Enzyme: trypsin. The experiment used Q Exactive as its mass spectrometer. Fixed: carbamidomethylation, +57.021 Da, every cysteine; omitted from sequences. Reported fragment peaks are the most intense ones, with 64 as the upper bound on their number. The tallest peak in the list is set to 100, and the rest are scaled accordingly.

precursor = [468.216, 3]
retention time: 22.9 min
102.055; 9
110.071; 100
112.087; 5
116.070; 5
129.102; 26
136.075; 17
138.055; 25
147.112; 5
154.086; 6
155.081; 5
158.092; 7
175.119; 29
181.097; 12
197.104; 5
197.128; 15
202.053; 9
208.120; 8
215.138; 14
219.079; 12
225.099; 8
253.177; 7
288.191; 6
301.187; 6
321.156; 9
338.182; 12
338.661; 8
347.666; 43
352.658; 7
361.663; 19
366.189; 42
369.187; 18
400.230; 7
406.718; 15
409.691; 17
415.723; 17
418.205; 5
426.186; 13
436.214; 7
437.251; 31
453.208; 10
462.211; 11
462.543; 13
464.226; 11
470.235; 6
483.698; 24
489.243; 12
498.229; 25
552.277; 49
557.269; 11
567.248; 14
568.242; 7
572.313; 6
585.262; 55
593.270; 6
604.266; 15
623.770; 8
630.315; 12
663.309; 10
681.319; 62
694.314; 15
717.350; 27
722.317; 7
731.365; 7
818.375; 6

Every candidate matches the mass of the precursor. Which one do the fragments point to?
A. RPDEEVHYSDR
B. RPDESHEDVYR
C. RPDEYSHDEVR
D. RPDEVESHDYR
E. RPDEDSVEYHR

B.

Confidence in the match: confident
Peak assignments: 175.12 = y1, 338.18 = y2, 437.25 = y3, 552.28 = y4, 681.32 = y5, 818.38 = y6, 409.69 = y6++, 453.21 = y7++, 623.77 = y10++, 369.19 = b3, 498.23 = b4, 585.26 = b5, 722.32 = b6, 361.66 = b6++, 426.19 = b7++, 483.70 = b8++, 158.09 = y1-NH3, 321.16 = y2-NH3, 663.31 = y5-H2O, 567.25 = b5-H2O, 352.66 = b6-H2O++, 470.24 = a4, 557.27 = a5, 462.21 = prec-H2O+++, 462.54 = prec-NH3+++, 197.10 = int SH-CO, 225.10 = int SH, 102.06 = imm(E), 110.07 = imm(H), 112.09 = imm(R-NH3), 136.08 = imm(Y)